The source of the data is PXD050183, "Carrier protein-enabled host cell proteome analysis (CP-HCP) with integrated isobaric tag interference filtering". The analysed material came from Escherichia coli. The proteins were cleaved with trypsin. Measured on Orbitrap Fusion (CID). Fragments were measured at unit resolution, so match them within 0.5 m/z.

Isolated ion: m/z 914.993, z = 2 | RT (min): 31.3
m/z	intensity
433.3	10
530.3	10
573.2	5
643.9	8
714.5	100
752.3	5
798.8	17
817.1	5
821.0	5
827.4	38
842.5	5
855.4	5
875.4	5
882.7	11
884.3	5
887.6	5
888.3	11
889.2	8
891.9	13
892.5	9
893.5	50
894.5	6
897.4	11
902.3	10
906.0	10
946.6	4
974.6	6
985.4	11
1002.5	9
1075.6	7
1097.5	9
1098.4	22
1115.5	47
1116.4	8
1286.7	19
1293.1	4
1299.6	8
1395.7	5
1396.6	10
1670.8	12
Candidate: INAEDPNTFLPSPGK[+229.1629]
Probability correct: 0.99
Modified residues: a TMT 6/10/11-plex tag on K15
Theoretical neutral mass: 1827.9570 Da
Bond coverage: 7 of 14
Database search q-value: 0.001
Source protein: Biotin carboxylase (accC, Q8X9B6)
Precursor neutral mass: 1827.971 Da
Stretches of unproven order: I1-D5, P6-N7, P11-S12, G14-K15
Explained peaks: {"y5": 714.5, "b10": 1115.5, "y6": 827.4, "b10-NH3": 1098.4, "y10": 1286.7, "b9-NH3": 985.4, "y3": 530.3, "b13": 1396.6, "y2": 433.3, "precursor-H2O^2+": 906.0, "b9": 1002.5, "b10-H2O": 1097.5, "b12": 1299.6, "y10^2+": 643.9, "b10 isotope": 1116.4, "y8": 1075.6, "y7": 974.6, "b8": 855.4}